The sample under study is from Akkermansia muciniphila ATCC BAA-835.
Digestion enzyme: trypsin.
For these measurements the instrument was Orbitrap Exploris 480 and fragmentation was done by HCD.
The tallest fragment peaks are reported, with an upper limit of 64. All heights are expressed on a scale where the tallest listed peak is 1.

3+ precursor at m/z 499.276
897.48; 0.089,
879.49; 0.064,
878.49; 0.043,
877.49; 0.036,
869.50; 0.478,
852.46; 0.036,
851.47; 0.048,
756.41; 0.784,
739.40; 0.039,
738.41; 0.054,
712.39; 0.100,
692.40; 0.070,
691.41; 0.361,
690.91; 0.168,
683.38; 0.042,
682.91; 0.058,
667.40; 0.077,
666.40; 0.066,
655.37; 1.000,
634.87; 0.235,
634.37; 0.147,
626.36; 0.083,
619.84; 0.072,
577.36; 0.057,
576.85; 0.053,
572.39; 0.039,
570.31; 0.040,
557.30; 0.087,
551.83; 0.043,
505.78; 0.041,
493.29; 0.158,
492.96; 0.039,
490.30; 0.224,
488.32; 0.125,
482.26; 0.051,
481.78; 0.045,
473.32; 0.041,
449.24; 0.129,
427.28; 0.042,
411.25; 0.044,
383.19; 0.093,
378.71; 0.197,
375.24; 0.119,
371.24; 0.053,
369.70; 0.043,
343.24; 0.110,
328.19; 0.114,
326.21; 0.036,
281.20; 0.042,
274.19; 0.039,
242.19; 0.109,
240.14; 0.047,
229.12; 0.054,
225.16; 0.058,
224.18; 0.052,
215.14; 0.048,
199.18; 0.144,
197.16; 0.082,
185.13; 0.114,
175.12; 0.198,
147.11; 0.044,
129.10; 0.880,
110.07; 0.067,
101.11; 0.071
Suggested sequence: EKVEIPDKGEPVR
Certainty: highly likely
Mods: none
Formula: C65H110N18O22
Monoisotopic mass: 1494.8042 Da
Matched intensity: 11%
Backbone bonds with an ion: 8 of 12
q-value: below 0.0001
Protein's organism: Akkermansia muciniphila
Stretches of unproven order: E1-K2, P6-K8, G9-E10
What each peak is: y1 = 175.12, y2 = 274.19, y3 = 371.24, y5 = 557.30, y8 = 897.48, y8^2+ = 449.24, y9^2+ = 505.78, y10^2+ = 570.31, y11^2+ = 619.84, b2-H2O = 240.14, immonium K = 101.11
Probable co-eluting peptide: KLTPFHVR, charge 2, m/z 499.30; its peaks: b2 = 242.19, y3 = 411.25, y5 = 655.37, y6 = 756.41, y7 = 869.50